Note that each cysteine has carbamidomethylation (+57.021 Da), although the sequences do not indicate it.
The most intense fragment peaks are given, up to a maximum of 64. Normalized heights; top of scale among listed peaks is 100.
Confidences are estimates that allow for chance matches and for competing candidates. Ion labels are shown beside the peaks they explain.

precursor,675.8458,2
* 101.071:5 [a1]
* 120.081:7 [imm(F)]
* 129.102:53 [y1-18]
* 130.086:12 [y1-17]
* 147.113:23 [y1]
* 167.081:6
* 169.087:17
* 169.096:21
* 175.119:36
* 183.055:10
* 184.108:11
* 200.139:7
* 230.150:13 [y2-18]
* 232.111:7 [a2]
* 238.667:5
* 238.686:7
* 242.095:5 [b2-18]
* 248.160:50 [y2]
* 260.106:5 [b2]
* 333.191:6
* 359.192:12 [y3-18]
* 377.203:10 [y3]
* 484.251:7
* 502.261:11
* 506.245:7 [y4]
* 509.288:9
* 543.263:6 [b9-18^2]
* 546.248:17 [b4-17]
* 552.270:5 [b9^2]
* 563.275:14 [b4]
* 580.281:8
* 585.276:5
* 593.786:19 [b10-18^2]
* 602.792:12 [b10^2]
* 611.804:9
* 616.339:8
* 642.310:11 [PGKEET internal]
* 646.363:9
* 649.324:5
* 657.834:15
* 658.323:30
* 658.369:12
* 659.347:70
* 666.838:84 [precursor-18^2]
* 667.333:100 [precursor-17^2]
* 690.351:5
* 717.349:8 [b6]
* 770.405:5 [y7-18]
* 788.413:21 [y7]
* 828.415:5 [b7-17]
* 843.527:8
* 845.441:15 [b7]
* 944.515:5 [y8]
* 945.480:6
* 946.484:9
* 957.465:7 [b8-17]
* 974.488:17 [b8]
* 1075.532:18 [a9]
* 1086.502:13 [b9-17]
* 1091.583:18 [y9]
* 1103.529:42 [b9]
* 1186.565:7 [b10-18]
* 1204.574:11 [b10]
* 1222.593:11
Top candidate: QMFRPGKEETK
Confidence: 0.99
Chemical formula: C58H95N17O18S; Bonds covered: 8 of 10; Protein: Synaptopodin 2-like protein (SYNPO2L, Q9H987); Position in protein: 635-645; Organism: Homo sapiens; Stretches of unproven order: Q1-M2, P5-G6

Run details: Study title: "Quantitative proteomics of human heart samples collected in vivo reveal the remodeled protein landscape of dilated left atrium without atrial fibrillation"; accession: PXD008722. The sample analysed here came from Homo sapiens. Sample details: material: right atrium biopsy; clinical group: mitral valve regurgitation; fraction: 1. Digested with trypsin. Mass spectrometer Q Exactive, fragmentation HCD.